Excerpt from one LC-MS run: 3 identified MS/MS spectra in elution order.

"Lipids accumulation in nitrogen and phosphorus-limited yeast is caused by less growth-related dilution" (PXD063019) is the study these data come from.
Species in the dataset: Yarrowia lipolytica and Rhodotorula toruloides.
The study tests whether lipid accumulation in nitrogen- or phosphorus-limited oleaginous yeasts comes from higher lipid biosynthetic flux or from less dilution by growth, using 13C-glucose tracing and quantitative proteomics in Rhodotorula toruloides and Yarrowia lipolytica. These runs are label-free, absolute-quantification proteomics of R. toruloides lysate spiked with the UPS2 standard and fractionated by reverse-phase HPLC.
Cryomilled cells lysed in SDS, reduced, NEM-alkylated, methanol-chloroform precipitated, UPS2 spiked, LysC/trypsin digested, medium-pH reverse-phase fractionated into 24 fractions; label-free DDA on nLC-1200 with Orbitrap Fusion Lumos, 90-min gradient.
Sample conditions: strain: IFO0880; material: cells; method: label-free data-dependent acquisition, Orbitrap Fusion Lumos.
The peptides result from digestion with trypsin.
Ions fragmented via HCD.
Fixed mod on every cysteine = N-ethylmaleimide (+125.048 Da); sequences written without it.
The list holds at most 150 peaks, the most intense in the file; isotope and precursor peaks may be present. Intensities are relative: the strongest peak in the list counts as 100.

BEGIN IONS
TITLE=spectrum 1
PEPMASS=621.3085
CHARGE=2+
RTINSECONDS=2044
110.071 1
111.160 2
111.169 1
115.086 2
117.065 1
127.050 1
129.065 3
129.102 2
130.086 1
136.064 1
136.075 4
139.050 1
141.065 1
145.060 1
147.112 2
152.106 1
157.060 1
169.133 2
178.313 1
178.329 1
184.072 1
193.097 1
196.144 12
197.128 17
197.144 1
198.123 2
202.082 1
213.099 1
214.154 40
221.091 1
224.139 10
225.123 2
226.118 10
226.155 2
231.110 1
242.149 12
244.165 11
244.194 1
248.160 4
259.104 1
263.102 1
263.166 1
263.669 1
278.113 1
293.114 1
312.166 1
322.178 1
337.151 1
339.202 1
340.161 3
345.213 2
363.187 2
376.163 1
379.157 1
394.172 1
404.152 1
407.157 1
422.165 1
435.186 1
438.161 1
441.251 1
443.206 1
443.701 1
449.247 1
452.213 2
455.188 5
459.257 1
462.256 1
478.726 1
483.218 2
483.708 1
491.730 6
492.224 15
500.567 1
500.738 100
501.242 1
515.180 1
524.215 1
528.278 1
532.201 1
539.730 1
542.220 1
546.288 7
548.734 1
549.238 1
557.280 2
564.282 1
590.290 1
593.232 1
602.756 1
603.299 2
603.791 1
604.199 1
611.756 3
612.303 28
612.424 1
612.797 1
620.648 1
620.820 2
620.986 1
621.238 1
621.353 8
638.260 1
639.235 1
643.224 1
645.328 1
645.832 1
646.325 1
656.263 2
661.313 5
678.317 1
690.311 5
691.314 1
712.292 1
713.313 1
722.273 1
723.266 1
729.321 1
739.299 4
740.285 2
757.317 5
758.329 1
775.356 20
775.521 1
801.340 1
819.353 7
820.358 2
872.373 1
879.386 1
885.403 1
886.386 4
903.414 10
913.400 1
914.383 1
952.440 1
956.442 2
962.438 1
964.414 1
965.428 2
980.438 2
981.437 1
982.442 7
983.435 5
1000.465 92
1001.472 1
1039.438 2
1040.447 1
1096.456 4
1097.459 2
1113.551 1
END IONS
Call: QLPQNDSNTPK [99%]
Calculated monoisotopic mass: 1240.6048 Da
Cleavages seen: 10 of 10
Termini: one end was not made by the enzyme
Matched peaks: 129.102 y1-H2O; 130.086 y1-NH3; 147.112 y1; 184.072 int(SN-H2O); 198.123 int(PQ-CO); 202.082 int(SN); 214.154 a2; 224.139 b2-H2O; 225.123 b2-NH3; 226.118 int(PQ); 226.155 y2-H2O; 242.149 b2; 244.165 y2; 322.178 b3-NH3; 339.202 b3; 340.161 int(PQN); 345.213 y3; 443.206 y8-H2O^2; 443.701 y8-NH3^2; 449.247 b4-H2O; 452.213 y8^2; 455.188 int(PQND); 459.257 y4; 491.730 y9-H2O^2; 492.224 y9-NH3^2; 500.738 y9^2; 501.242 y9^2 iso1; 528.278 y5-H2O; 542.220 int(PQNDS); 546.288 y5; 557.280 y10^2; 564.282 b5-NH3; 612.303 p-H2O^2; 656.263 int(PQNDSN); 661.313 y6; 678.317 b6-H2O; 775.356 y7; 879.386 b8-H2O; 885.403 y8-H2O; 886.386 y8-NH3; 903.414 y8; 980.438 b9-H2O; 981.437 b9-H2O iso1; 1000.465 y9; 1001.472 y9 iso1; 1113.551 y10

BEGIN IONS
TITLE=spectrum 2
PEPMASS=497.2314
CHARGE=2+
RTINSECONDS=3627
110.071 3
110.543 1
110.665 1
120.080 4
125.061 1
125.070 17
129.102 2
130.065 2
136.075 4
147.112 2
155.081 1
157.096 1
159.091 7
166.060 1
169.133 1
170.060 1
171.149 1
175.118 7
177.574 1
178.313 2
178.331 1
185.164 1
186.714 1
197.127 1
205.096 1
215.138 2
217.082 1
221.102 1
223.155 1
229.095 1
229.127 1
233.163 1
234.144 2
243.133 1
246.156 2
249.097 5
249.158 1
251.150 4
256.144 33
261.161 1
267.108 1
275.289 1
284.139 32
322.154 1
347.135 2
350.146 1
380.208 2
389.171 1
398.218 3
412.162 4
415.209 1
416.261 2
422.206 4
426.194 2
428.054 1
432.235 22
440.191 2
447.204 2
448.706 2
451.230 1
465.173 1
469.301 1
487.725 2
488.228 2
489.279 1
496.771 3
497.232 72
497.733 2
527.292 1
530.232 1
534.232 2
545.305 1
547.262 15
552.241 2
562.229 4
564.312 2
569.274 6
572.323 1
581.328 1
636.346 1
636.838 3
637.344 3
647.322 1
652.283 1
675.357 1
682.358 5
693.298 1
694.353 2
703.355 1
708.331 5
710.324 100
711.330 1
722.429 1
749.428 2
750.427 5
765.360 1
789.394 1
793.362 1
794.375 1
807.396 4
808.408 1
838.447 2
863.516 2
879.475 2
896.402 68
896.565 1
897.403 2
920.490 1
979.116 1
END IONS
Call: PWYDWAR [99%]
Calculated monoisotopic mass: 992.4505 Da
Cleavages seen: 6 of 6
Matched peaks: 136.075 imm. Y; 159.091 imm. W; 175.118 y1; 229.127 y2-NH3; 246.156 y2; 256.144 a2; 284.139 b2; 322.154 int(WY-CO); 350.146 int(WY); 415.209 y3-NH3; 432.235 y3; 440.191 y6-NH3^2; 447.204 b3; 448.706 y6^2; 465.173 int(WYD); 488.228 p-H2O^2; 497.232 p^2; 497.733 p^2 iso1; 530.232 y4-NH3; 534.232 a4; 547.262 y4; 562.229 b4; 693.298 y5-NH3; 710.324 y5; 711.330 y5 iso1; 896.402 y6; 897.403 y6 iso1

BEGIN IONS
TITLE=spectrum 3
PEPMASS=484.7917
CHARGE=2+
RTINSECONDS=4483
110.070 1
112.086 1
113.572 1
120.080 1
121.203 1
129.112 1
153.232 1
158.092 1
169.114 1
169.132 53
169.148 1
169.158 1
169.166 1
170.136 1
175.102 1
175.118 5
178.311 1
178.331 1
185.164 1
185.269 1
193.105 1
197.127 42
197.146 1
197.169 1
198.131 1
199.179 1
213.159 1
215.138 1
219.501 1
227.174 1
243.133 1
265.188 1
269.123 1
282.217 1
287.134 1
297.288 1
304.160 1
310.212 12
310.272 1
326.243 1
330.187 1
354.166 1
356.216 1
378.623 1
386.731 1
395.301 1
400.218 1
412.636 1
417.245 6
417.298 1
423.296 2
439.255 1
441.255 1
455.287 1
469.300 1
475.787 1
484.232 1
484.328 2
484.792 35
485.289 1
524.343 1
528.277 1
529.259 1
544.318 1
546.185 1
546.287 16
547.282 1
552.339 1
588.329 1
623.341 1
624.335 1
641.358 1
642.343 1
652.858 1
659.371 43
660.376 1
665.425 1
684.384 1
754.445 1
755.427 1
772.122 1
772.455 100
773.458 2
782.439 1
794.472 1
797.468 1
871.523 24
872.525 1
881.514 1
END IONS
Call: PVILELER [99%]
Calculated monoisotopic mass: 967.5702 Da
Cleavages seen: 7 of 7
Termini: one end was not made by the enzyme
Matched peaks: 112.086 imm. R-NH3; 129.112 imm. R; 158.092 y1-NH3; 169.132 a2; 175.118 y1; 185.164 int(VI-CO); 197.127 b2; 198.131 b2 iso1; 199.179 int(IL-CO); 213.159 int(VI); 215.138 int(LE-CO); 227.174 int(IL); 243.133 int(LE); 282.217 a3; 287.134 y2-NH3; 304.160 y2; 310.212 b3; 326.243 int(VIL); 330.187 y5^2; 356.216 int(ILE); 386.731 y6^2; 395.301 a4; 400.218 y3-NH3; 417.245 y3; 423.296 b4; 455.287 int(VILE); 469.300 int(ILEL); 475.787 p-H2O^2; 484.792 p^2; 485.289 p^2 iso1; 524.343 a5; 528.277 y4-H2O; 529.259 y4-NH3; 546.287 y4; 552.339 b5; 641.358 y5-H2O; 642.343 y5-NH3; 659.371 y5; 660.376 y5 iso1; 665.425 b6; 754.445 y6-H2O; 755.427 y6-NH3; 772.455 y6; 773.458 y6 iso1; 871.523 y7; 872.525 y7 iso1